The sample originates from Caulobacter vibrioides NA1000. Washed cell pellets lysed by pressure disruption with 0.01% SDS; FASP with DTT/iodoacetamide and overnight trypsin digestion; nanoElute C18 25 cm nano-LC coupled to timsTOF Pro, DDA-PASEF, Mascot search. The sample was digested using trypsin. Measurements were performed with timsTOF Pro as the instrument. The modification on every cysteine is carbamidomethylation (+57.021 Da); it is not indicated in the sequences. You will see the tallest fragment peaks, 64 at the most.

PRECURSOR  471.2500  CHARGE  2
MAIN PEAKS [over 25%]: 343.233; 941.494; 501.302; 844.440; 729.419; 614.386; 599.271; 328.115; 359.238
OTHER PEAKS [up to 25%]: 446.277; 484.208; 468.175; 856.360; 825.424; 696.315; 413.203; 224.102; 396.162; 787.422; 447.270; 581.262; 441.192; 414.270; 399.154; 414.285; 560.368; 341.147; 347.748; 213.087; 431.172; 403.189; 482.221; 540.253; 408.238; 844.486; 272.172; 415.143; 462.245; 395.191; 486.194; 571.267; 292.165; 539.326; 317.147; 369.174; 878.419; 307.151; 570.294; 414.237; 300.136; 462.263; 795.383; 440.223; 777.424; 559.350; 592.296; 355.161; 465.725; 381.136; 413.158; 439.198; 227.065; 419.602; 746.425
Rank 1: PDDISAPVK
Certainty: 0.99
PTMs: none | Monoisotopic mass: 940.4866 Da | Share of listed intensity explained: 56% | Bonds covered: 8 of 8 | Source protein: TonB-dependent receptor (CCNA_02910, A0A0H3CBS1) | Location: 847-855 | Species: Caulobacter vibrioides | Neutral mass: 940.485 Da | Order not shown by the fragments: none
Peak identities: 343.233 [y3]; 941.494 [parent]; 501.302 [y5]; 844.440 [y8]; 729.419 [y7]; 614.386 [y6]; 599.271 [b6]; 328.115 [b3]; 696.315 [b7]; 413.203 [a4]; 581.262 [b6-H2O]; 441.192 [b4]; 414.270 [y4]; 213.087 [b2]; 462.245 [parent-H2O++]; 571.267 [a6]; 795.383 [b8]